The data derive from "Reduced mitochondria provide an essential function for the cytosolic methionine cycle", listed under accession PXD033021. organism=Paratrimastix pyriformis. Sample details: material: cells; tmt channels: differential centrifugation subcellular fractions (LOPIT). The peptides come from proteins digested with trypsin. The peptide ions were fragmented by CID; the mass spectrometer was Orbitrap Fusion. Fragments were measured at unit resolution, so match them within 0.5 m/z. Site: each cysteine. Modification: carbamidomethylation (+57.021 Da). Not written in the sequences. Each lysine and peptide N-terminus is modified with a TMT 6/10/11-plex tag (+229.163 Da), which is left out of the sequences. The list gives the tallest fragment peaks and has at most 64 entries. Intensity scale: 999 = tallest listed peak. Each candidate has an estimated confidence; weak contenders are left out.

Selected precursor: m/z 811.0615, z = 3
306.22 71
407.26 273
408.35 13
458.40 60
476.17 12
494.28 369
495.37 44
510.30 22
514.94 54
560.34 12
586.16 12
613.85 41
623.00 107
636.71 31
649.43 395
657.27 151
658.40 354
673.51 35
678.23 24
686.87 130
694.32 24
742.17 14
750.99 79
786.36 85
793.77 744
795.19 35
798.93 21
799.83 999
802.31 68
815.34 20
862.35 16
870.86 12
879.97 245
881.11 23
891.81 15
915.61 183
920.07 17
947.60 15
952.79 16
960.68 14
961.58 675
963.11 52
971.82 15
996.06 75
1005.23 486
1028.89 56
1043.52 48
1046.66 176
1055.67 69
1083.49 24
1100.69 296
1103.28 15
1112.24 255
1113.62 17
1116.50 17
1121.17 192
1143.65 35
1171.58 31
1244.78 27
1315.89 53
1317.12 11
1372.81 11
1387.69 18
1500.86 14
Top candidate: ACVLEILDTAGQEEYSTM(+15.99)R
Confidence: 0.90
Next best: nothing close
PTMs: oxidation on M18
Elemental formula: C99[13C]4H168N25[15N]O37S2
Share of listed intensity explained: 42%
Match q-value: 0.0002
Protein match: Ras-related protein Rap-1 (PAPYR_7758, A0ABQ8UHZ1)
Protein positions: 49-67
Species: Paratrimastix pyriformis
Labelled peaks: y4 510.30, b9-H2O 2+ 613.85, b9 2+ 623.00, b10-H2O 2+ 649.43, b10 2+ 658.40, b11 2+ 686.87, b12 2+ 750.99, y15 2+ or b14 2+ 879.97, b6 915.61, b15 2+ 961.58, b16-H2O 2+ 996.06, b16 2+ 1005.23, b17-H2O 2+ 1046.66, b17 2+ 1055.67, y9 1116.50, b8 1143.65, b9 1244.78, b10 1315.89, b11 1372.81, b12 1500.86